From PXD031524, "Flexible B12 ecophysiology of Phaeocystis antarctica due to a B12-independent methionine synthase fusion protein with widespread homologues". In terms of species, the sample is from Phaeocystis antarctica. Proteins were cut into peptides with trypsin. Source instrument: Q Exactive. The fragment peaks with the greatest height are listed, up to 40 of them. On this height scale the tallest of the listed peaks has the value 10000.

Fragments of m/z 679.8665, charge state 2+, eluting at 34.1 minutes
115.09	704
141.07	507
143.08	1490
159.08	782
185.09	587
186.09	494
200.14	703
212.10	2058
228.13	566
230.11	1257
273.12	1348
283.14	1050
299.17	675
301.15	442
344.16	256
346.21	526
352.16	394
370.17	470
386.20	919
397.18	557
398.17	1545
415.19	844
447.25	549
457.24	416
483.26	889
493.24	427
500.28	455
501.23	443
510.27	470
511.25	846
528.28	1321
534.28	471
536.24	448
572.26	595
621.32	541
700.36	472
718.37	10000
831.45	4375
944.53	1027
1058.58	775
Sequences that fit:
* AASANIIPSSTGAAK: 0.99
Formula: C57H99N17O21
Precursor mass error: -1.2 ppm
Matched intensity: 91%
Cleavages seen: 10 of 14
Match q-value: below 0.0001
Protein match: Glyceraldehyde-3-phosphate dehydrogenase (PANT1444_LOCUS10262, A0A7S0EMD8)
Protein positions: 224-238
Species: Phaeocystis antarctica
Observed mass: 1357.718 Da
Fragment matches: 346.21 -> y4, 447.25 -> y5, 534.28 -> y6, 621.32 -> y7, 718.37 -> y8, 831.45 -> y9, 944.53 -> y10, 1058.58 -> y11, 143.08 -> b2, 230.11 -> b3, 301.15 -> b4, 415.19 -> b5, 528.28 -> b6, 200.14 -> y2-H2O, 700.36 -> y8-H2O, 212.10 -> b3-H2O, 283.14 -> b4-H2O, 397.18 -> b5-H2O, 398.17 -> b5-NH3, 510.27 -> b6-H2O, 511.25 -> b6-NH3, 115.09 -> a2, 500.28 -> a6, 141.07 -> internal AS-H2O, 159.08 -> internal AS, 185.09 -> internal PS, 186.09 -> internal AN, 228.13 -> internal NI, 273.12 -> internal SAN, 299.17 -> internal ANI, 344.16 -> internal ASAN, 386.20 -> internal SANI, 501.23 -> internal PSSTGA